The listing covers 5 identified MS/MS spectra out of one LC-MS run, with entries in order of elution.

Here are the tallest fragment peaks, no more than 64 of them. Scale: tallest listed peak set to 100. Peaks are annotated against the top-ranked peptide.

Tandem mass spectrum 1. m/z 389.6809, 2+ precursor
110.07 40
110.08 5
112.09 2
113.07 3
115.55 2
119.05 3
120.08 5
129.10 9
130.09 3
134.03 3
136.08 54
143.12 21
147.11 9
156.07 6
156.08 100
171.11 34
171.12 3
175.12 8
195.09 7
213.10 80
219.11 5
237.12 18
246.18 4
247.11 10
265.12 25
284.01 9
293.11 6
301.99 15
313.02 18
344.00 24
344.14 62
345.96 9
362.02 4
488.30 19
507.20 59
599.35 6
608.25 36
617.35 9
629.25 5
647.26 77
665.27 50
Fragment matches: 156.08 y1; 213.10 y2; 647.26 y6-H2O; 344.14 y3; 507.20 y4; 136.08 immonium Y; 665.27 y6; 110.07 immonium H; 608.25 y5; 171.11 b2; 265.12 int TY; 143.12 a2; 237.12 int TY-CO; 247.11 int TY-H2O; 195.09 y2-H2O
Peptide call: LGTYMGH
Reliability: 0.99
Elemental formula: C34H51N9O10S; Matched intensity: 77%; Order not fixed by the main ion series: none

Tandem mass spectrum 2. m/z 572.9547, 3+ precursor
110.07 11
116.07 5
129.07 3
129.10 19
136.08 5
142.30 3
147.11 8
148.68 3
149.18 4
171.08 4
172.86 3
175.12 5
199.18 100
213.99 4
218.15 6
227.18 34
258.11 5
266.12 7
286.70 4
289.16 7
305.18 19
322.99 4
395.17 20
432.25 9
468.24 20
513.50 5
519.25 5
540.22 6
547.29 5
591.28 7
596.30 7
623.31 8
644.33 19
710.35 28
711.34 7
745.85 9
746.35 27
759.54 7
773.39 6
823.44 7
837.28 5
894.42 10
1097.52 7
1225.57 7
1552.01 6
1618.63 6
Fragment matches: 199.18 a2; 227.18 b2; 710.35 y6; 395.17 int AGHE; 468.24 y4; 305.18 y3; 129.10 y1-H2O; 110.07 immonium H; 894.42 b9; 745.85 y14 2+; 147.11 y1; 1225.57 y11; 596.30 y5; 823.44 y7; 266.12 int AGH; 218.15 y2; 136.08 immonium Y; 129.07 int AG
Peptide call: IIAGHESGELNQYSAK
Reliability: 0.99
Elemental formula: C74H117N21O26; Matched intensity: 63%; Order not fixed by the main ion series: A3-H5, E6-E9

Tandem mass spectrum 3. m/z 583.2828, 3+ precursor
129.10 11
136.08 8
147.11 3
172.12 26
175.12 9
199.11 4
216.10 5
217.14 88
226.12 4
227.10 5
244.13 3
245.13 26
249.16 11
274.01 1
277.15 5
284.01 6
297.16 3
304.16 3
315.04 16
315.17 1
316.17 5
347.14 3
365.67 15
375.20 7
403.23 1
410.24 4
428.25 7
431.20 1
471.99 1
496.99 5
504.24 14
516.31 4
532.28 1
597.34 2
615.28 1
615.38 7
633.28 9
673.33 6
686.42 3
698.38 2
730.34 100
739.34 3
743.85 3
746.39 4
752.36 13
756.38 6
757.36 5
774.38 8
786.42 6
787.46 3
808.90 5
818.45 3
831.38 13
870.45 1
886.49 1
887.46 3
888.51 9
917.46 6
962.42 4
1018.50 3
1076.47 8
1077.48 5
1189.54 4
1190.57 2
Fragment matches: 730.34 y6; 217.14 a2; 245.13 b2; 365.67 y6 2+; 504.24 y4; 831.38 y7; 752.36 y13 2+; 633.28 y5; 175.12 y1; 1076.47 y9; 375.20 y3; 428.25 int LADK; 786.42 b7; 917.46 b8; 227.10 int PE; 808.90 y14 2+; 316.17 b3; 199.11 int TP; 962.42 y8; 1189.54 y10; 1018.50 b9; 244.13 int DK; 743.85 y13-NH3 2+; 347.14 int NMT; 304.16 y2; 431.20 b4; 315.17 int ADK; 615.28 y5-H2O
Peptide call: MLADKLNMTPEEAER
Reliability: 0.99
Elemental formula: C72H122N20O26S2; Matched intensity: 66%; Order not fixed by the main ion series: none

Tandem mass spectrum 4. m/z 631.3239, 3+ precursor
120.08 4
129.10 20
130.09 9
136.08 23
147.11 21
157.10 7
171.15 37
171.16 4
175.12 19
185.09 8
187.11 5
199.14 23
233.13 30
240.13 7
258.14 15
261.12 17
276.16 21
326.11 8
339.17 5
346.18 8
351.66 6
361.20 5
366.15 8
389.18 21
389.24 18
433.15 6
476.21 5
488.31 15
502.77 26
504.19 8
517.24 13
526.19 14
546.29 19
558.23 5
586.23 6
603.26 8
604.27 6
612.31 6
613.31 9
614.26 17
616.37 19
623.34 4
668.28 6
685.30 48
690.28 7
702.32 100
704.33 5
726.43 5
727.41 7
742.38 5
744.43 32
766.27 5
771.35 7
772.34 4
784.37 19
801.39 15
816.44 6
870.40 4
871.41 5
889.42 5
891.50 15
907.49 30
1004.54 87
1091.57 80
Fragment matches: 702.32 b7; 1004.54 y8; 1091.57 y9; 685.30 b7-NH3; 171.15 a2; 744.43 y6; 907.49 y7; 233.13 int PY-CO; 502.77 y8 2+; 199.14 b2; 136.08 immonium Y; 147.11 y1; 389.18 int PYQ; 276.16 y2; 129.10 y1-H2O; 784.37 b8-NH3; 546.29 y9 2+; 616.37 y5; 389.24 y3; 261.12 int PY; 614.26 b6-NH3; 258.14 y2-H2O; 488.31 y4; 801.39 b8; 517.24 b5; 130.09 y1-NH3; 185.09 int SP; 346.18 b3; 157.10 int SP-CO; 187.11 int VS; 476.21 int SPYQ; 870.40 b9-H2O
Peptide call: VVM(ox)GNNAVSPYQQVIEK
Reliability: 0.99
Elemental formula: C82H134N22O27S; Matched intensity: 79%; Order not fixed by the main ion series: G4-N5, N6-A7

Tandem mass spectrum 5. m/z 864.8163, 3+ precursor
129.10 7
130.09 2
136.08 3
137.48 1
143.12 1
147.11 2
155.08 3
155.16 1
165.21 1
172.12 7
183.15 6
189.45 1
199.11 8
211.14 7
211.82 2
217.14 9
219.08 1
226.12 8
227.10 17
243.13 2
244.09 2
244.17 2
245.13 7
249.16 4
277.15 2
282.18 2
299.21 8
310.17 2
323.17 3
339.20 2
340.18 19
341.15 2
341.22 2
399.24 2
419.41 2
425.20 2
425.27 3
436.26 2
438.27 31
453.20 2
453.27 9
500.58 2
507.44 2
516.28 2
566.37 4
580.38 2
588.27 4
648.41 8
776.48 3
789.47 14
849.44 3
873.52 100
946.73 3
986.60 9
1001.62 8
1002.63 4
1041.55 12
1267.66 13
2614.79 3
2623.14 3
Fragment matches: 873.52 y9; 438.27 y4; 340.18 int PEL; 227.10 int PE; 1267.66 b13; 1041.55 b11; 453.27 int PELL; 986.60 y10; 226.12 int PGA; 199.11 int PE-CO; 299.21 b3; 648.41 y6; 129.10 y1-H2O; 211.14 int IP; 183.15 int IP-CO; 776.48 y8; 155.08 int PG; 323.17 int PGAP; 244.17 y2; 341.22 y3; 580.38 b6; 147.11 y1; 339.20 int LPGA; 243.13 int EL; 436.26 int PGAPL; 453.20 int PEPE; 130.09 y1-NH3; 282.18 b3-NH3
Peptide call: KGIPLATGDTSPEPELLPGAPLPPPK
Reliability: 0.90
Elemental formula: C119H194N28O36; Matched intensity: 73%; Order not fixed by the main ion series: K1-I3, P4-A6, T7-S11, P12-E13, P14-L16, G19-A20, P21-L22

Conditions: Derived from Homo sapiens. Frag. method: HCD.